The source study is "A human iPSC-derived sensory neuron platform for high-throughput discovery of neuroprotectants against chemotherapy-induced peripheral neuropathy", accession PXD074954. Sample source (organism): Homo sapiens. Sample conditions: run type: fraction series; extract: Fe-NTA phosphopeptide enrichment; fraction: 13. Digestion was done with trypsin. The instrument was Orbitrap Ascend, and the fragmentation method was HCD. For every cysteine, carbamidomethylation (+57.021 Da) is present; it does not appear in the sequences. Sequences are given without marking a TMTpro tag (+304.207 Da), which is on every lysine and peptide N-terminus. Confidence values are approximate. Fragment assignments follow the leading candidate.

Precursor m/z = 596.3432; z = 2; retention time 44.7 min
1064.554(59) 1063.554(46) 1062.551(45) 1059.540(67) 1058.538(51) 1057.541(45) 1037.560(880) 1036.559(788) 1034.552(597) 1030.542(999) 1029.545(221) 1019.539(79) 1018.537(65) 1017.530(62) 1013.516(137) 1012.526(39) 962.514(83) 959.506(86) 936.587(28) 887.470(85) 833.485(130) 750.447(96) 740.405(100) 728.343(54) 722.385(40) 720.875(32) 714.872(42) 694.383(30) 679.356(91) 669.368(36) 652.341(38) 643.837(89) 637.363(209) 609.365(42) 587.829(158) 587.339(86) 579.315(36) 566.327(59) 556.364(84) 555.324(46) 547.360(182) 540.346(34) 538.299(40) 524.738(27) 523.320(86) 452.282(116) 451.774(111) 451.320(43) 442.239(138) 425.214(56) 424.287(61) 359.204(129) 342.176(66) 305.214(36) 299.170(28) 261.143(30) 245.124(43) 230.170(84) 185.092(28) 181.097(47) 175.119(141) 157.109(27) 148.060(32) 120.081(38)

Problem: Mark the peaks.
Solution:
y1 175.119
y3 359.204
y4 442.239
y5 555.324
y6 669.368
y7 740.405
b1 452.282
b2 523.320
b3 637.363
b4 750.447
b5 833.485
y1-H2O 157.109
y2-NH3 245.124
y3-NH3 342.176
y4-NH3 425.214
y5-NH3 538.299
y6-NH3 652.341
a1 424.287
a3 609.365
parent-H2O(2+) 587.339
parent-NH3(2+) 587.829
internal-ANL 299.170
immonium F 120.081
tag ion 305.214

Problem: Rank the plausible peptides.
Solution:
1. FANLT[Dehydrated]PSR - 90%

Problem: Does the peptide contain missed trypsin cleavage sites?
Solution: It has none.